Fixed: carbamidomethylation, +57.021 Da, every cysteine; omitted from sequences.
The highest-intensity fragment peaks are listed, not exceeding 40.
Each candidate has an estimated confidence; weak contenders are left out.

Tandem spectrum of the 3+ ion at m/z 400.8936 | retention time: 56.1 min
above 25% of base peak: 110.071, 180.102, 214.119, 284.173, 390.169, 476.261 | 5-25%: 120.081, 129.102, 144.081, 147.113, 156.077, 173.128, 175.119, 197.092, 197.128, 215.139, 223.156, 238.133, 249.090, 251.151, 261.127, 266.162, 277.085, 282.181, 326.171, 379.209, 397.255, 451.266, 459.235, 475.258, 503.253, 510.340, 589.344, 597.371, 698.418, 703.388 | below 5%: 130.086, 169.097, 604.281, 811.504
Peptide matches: {"LM(ox)EITSLLHK": "confident"}
Mods: oxidation on M2
Formula: C53H93N13O16S
Calculated monoisotopic mass: 1199.6584 Da
Precursor mass error: +0.5 ppm
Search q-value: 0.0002
Observed mass: 1199.659 Da
Assigned peaks: 110.071 H immonium, 129.102 y1-H2O, 130.086 y1-NH3, 147.113 y1, 197.128 b2-CH4SO, 261.127 b2, 266.162 y2-H2O, 284.173 y2, 326.171 b3-CH4SO, 390.169 b3, 397.255 y3, 451.266 internal SLLH, 475.258 a4, 503.253 b4, 510.340 y4, 597.371 y5, 698.418 y6, 811.504 y7
Another precursor seems to contribute: VNIPGFR/2 at m/z 401.73, with 175.119 y1, 214.119 b2, 379.209 y3, 476.261 y4, 589.344 y5, 703.388 y6

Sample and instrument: Proteins were digested with trypsin. Fragmentation by HCD; spectra measured on Orbitrap Exploris 480.